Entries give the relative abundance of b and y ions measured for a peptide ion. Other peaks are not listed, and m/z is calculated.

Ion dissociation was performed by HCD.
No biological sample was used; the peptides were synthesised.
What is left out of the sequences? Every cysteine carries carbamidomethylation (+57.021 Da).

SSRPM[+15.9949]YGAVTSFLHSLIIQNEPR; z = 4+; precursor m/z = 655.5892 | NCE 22
272.172 12 y2+
322.162 8 y5++
378.704 16 y6++
398.176 24 b7++
433.695 28 b8++
483.229 32 b9++
515.257 36 y4+
533.753 12 b10++
585.325 8 y15+++
603.833 4 y10++
643.316 48 y5+
733.909 16 y12++
756.400 28 y6+
777.425 36 y13++
795.345 12 b7+
827.949 100 y14++
866.383 44 b8+
869.484 12 y7+
875.933 36 b16++
877.483 44 y15++
913.002 12 y16++
932.475 76 b17++
941.513 4 y17++
965.451 12 b9+
989.017 12 b18++

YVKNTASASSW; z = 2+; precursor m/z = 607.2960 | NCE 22
205.097 100 y1+
263.139 35 b2+
292.129 87 y2+
379.161 30 y3+
391.234 3 b3+
418.219 5 b8++
450.198 12 y4+
461.735 9 b9++
476.230 1 y9++
505.251 8 b10++
525.764 2 y10++
537.230 19 y5+
606.325 10 b5+
608.267 10 y6+
677.362 27 b6+
709.315 3 y7+
764.394 16 b7+
823.358 5 y8+
835.431 33 b8+
922.463 41 b9+
951.453 54 y9+
1009.495 53 b10+
1050.521 4 y10+

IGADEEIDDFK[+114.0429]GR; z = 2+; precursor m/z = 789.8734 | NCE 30
171.113 24 b2+
175.119 5 y1+
232.140 23 y2+
242.150 12 b3+
357.177 22 b4+
474.278 15 y3+
486.219 7 b5+
611.789 3 y9++
615.262 16 b6+
621.347 32 y4+
669.302 4 y10++
704.821 5 y11++
728.346 5 b7+
733.331 17 y12++
736.374 31 y5+
843.373 4 b8+
851.401 100 y6+
958.400 4 b9+
964.485 70 y7+
1093.527 44 y8+
1222.570 20 y9+
1337.597 14 y10+
1408.634 4 y11+
1465.655 10 y12+

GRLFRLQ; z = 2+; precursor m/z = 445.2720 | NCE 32
147.076 100 y1+
214.130 21 b2+
260.160 17 y2+
315.695 59 b5++
327.214 10 b3+
372.237 13 b6++
416.262 17 y3+
474.282 16 b4+
563.330 47 y4+
676.414 71 y5+

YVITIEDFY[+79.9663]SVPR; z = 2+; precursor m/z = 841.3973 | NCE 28
175.119 14 y1+
263.139 93 b2+
272.172 52 y2+
376.223 21 b3+
477.271 12 b4+
710.331 15 y11++
848.370 40 y6+
963.397 67 y7+
1092.440 92 y8+
1205.524 68 y9+
1306.572 100 y10+
1419.656 53 y11+

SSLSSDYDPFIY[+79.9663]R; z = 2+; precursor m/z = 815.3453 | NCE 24
175.071 4 b2+
175.119 8 y1+
288.155 11 b3+
375.187 22 b4+
418.149 23 y2+
531.233 12 y3+
577.246 18 b6+
671.771 15 y10++
728.313 21 y11++
740.310 5 b7+
775.354 100 y5+
855.337 18 b8+
890.381 45 y6+
1053.444 29 y7+
1168.471 34 y8+
1212.542 4 b11+
1255.503 44 y9+
1342.535 40 y10+
1455.572 4 b12+

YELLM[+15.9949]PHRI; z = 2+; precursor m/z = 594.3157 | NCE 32
261.661 3 y4++
288.203 11 y2+
293.113 86 b2+
335.179 8 y5++
391.721 6 y6++
406.197 34 b3+
425.262 4 y3+
448.263 7 y7++
512.784 3 y8++
519.281 7 b4+
522.315 100 y4+
669.350 37 y5+
782.434 36 y6+
895.518 28 y7+
1024.561 9 y8+